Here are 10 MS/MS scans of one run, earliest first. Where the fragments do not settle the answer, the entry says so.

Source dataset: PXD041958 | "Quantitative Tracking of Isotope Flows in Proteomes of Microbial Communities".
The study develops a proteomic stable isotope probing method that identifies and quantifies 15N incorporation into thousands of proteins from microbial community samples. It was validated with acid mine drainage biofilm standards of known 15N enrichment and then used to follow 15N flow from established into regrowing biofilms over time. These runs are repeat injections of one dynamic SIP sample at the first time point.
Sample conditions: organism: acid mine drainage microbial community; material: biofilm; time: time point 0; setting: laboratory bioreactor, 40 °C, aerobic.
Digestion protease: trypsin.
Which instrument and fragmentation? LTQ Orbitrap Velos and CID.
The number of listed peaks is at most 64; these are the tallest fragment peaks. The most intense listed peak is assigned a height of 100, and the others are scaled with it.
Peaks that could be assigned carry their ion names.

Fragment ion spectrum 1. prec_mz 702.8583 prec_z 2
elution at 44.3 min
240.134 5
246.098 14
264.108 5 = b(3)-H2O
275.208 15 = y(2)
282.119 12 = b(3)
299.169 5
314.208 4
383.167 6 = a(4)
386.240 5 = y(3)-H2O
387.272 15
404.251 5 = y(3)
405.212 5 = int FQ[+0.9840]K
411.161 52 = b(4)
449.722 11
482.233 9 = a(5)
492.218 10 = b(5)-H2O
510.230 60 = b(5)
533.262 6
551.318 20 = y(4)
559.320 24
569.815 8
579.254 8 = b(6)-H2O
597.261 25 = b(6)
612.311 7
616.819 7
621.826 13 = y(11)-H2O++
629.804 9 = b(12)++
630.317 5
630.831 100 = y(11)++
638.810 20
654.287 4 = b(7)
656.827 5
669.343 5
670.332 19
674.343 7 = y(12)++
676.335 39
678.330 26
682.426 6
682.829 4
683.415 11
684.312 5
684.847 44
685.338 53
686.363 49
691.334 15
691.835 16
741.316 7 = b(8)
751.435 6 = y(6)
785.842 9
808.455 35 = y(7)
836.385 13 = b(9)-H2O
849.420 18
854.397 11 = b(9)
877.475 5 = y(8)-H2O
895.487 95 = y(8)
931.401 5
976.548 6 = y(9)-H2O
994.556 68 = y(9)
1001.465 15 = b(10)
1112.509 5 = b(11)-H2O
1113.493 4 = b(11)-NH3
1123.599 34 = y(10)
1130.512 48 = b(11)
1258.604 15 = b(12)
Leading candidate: GSHQ[+0.9840]VSGSIFQ[+0.9840]KK (prob. 0.99)

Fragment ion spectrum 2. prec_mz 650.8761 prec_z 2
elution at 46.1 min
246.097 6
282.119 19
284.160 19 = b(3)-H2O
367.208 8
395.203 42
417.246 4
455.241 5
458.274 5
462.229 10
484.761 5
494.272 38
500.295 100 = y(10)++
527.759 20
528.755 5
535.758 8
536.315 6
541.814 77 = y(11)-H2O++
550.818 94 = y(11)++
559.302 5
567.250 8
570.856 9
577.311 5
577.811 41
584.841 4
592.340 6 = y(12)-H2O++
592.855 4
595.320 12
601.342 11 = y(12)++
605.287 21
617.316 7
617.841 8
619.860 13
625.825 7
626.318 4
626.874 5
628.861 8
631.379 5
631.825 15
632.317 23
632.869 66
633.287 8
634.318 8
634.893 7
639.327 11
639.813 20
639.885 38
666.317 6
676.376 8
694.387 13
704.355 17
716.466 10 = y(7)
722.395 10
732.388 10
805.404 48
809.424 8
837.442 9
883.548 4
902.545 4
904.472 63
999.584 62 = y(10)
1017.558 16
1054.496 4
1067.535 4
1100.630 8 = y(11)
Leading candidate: VTTPGQ[+0.9840]ATVLGKK (prob. 0.65) / none of these (prob. 0.35)

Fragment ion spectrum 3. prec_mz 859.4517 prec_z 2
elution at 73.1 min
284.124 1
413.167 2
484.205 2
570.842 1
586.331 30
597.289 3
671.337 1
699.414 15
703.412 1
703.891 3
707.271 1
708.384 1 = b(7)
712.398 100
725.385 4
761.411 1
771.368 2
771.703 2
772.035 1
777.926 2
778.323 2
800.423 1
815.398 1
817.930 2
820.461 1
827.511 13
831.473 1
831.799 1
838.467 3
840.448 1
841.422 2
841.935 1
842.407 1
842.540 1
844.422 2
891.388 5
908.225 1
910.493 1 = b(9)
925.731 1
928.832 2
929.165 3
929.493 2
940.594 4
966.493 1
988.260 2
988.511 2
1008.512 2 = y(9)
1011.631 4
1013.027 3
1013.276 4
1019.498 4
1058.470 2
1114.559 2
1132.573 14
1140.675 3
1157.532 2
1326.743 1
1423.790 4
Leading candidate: LAACLHVTTETANLMK as its M+2 isotope (prob. 0.35) / none of these (prob. 0.65)

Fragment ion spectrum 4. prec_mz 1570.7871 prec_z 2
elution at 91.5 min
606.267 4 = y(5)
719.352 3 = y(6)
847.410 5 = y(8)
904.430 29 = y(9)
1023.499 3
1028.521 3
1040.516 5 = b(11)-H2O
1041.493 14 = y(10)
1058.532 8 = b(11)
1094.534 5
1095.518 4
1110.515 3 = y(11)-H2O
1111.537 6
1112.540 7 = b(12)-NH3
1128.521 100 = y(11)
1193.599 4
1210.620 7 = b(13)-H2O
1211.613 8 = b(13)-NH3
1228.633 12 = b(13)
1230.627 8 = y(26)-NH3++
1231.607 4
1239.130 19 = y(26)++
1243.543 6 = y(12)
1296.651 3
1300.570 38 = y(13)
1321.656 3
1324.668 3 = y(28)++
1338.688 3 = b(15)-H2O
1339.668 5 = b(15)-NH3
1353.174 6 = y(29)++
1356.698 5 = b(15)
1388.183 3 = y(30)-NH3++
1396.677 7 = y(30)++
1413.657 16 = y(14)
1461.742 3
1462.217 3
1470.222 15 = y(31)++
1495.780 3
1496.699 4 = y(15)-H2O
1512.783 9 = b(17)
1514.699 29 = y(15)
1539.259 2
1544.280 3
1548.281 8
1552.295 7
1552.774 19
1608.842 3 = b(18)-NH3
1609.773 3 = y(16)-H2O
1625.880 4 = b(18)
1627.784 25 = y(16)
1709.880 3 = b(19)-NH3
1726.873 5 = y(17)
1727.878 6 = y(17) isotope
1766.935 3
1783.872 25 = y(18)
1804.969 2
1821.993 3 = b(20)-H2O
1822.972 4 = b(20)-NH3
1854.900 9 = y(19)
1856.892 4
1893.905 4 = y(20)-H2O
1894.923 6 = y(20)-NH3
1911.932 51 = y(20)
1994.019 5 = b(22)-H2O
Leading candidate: TVFSGGNPLNAAVGAGVLTLGDSHGGAIEQCAR as its M+1 isotope (prob. 0.99)

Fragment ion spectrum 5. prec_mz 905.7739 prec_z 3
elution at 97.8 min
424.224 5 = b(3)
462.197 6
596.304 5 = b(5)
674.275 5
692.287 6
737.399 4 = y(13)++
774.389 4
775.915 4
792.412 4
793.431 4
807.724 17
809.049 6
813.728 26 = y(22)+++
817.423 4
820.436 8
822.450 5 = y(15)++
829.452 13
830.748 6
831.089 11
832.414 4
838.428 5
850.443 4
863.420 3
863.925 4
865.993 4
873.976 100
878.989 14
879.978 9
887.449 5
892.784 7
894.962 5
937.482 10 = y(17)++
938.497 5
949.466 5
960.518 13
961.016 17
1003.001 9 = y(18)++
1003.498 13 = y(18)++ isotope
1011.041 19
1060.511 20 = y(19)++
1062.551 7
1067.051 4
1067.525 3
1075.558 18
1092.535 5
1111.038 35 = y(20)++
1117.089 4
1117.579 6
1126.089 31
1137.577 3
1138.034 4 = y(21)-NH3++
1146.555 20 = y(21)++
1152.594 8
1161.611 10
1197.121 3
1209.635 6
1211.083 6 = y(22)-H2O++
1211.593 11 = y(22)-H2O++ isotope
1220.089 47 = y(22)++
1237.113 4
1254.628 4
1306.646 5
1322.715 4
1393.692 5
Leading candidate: YIFATDMN[+0.9840]DAVNQ[+0.9840]FVEKEPGVVVK (prob. 0.45) / YIFATDMN[+0.9840]DAVN[+0.9840]QFVEKEPGVVVK (prob. 0.40)
The doubt is over which residue is modified.

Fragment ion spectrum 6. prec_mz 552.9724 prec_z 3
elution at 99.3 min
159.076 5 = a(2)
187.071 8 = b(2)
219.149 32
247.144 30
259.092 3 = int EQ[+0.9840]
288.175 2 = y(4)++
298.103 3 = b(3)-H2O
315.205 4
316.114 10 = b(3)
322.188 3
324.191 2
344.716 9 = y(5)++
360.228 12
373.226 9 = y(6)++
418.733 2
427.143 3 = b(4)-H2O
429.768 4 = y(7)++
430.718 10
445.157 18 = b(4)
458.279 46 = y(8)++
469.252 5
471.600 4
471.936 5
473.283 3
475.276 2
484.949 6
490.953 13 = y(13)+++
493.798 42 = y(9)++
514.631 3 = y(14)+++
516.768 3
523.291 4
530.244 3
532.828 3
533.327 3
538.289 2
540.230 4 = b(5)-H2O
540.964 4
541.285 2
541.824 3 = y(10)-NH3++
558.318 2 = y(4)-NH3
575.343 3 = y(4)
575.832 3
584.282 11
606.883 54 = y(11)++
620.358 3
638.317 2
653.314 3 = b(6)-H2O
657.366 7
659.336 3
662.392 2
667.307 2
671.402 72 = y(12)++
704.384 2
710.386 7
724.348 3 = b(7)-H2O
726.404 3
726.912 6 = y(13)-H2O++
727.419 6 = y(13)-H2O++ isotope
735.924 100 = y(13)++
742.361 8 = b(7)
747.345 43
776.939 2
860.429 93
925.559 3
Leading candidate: DAEQ[+0.9840]ILAGLGLPFRR (prob. 0.99)

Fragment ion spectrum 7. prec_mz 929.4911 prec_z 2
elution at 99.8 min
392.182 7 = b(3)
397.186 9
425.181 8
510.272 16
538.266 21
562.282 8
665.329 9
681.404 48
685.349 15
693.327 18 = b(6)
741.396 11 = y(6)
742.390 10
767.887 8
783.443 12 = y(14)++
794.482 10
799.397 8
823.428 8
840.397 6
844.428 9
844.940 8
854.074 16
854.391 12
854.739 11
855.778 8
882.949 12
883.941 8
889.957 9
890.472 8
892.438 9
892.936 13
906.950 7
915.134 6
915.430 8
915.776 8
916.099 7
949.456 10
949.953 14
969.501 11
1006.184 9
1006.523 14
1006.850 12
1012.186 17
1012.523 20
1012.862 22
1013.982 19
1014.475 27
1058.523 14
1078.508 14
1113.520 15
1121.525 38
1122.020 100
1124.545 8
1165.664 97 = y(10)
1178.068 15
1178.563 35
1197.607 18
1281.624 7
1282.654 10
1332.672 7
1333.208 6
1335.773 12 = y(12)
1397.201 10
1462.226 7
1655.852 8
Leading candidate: YQ[+0.9840]VMGIPTLIFFKDGK (prob. 0.60) / none of these (prob. 0.40)

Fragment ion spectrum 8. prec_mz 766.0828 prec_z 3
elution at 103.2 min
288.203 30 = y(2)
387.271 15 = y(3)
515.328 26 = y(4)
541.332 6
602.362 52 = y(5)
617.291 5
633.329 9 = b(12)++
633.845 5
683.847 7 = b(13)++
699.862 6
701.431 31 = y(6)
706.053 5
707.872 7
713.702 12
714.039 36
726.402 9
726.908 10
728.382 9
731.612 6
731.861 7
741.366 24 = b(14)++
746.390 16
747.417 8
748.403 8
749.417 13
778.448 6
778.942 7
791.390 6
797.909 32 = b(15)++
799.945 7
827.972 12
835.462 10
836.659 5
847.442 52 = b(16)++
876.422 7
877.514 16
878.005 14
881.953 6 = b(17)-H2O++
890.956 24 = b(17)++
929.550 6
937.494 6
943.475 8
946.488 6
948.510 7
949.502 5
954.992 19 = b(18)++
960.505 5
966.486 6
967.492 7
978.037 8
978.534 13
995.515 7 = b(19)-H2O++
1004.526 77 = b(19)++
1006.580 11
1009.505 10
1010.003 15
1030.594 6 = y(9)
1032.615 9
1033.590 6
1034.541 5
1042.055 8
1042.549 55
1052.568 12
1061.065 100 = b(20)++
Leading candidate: AFALGPTHEEVITDLVSQVIR as its M+1 isotope (prob. 0.90)

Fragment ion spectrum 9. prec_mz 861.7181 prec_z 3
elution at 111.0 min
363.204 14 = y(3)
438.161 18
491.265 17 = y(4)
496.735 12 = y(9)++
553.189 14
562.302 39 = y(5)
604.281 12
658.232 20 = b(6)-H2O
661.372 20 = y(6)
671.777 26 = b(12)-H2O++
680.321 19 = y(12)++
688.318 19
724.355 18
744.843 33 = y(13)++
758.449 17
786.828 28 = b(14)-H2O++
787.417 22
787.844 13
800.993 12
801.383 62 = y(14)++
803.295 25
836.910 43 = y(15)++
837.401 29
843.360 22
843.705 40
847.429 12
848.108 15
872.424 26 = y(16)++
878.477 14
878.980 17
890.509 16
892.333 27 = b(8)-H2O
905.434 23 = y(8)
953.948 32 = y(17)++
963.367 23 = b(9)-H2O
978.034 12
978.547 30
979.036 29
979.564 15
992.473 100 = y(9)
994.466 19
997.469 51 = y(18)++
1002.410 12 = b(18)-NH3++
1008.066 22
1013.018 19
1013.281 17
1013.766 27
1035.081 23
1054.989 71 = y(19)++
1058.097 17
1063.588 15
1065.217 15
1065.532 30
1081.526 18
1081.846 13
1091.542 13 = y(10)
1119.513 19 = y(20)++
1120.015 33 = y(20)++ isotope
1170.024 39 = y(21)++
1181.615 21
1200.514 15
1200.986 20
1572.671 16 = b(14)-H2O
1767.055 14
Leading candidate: ENTEDSYAAIEHMVSDEVAQCLK as its M+1 isotope (prob. 0.99)

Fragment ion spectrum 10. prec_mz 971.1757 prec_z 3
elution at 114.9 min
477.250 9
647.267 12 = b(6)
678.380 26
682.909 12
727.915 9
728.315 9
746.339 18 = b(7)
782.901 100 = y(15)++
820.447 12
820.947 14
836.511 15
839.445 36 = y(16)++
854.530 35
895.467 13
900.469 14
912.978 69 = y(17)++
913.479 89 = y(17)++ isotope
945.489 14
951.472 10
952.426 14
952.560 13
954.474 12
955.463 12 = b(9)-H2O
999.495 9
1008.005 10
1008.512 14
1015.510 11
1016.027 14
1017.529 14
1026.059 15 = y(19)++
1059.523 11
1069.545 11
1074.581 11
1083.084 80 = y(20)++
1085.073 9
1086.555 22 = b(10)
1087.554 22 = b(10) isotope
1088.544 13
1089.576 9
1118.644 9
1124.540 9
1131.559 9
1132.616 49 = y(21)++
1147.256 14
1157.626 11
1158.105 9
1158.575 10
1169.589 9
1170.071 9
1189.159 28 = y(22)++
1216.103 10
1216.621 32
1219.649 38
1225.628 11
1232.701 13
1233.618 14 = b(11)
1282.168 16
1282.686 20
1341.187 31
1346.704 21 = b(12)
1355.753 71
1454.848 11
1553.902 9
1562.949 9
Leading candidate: MSEGELVNLIFLPGFSTAEKITDVSGR as its M+1 isotope (prob. 0.90)